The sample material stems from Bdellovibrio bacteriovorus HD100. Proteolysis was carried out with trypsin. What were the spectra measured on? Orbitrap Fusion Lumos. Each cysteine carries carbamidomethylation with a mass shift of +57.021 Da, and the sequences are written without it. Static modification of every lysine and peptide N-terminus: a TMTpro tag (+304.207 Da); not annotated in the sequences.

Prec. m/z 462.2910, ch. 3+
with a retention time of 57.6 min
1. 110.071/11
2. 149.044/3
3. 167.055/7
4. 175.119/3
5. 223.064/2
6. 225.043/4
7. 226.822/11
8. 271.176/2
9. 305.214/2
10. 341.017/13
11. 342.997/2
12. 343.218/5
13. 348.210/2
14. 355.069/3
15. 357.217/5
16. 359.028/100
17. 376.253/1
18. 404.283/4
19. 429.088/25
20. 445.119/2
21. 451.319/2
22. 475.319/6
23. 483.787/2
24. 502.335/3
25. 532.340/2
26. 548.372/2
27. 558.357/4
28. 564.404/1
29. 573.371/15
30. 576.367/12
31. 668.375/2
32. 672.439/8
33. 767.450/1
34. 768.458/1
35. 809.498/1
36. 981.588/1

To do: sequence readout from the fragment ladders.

The precursor appears at m/z 462.2910 with charge 3+; its neutral mass is 1383.851 Da.

y ladder from the C-terminus, baseline water + proton = 19.018:
y1 175.119: +156.101 = R
y 502.335: +327.216 = a gap of unknown composition
y 573.371: +71.036 = A
y 672.439: +99.068 = V
y 809.498: +137.059 = H
y 981.588: +172.090 = a gap that fits A + T (order open)
Last y ion to MH+: 403.27 = V with the terminal +304.21

Stepping through the b ions from the N-terminus, beginning from a proton (1.007):
b1 404.283: +403.276 = V with the terminal +304.21
b2 475.319: +71.036 = A
b3 576.367: +101.048 = T

From these steps alone: VATHVA{327.216}R.

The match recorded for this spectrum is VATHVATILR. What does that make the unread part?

TIL accounts for the 327.216 gap (calc. 327.216).
The peptide's calculated mass is 1383.852 Da.

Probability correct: 0.99
Peaks accounted for:
* 110.071 = immonium H
* 175.119 = y1
* 271.176 = y2-NH3
* 305.214 = cleaved tag
* 348.210 = b4-H2O++
* 357.217 = b4++
* 404.283 = b1
* 475.319 = b2
* 483.787 = b7-H2O++
* 502.335 = y4
* 548.372 = a3
* 558.357 = b3-H2O
* 573.371 = y5
* 576.367 = b3
* 672.439 = y6
* 809.498 = y7
* 981.588 = y9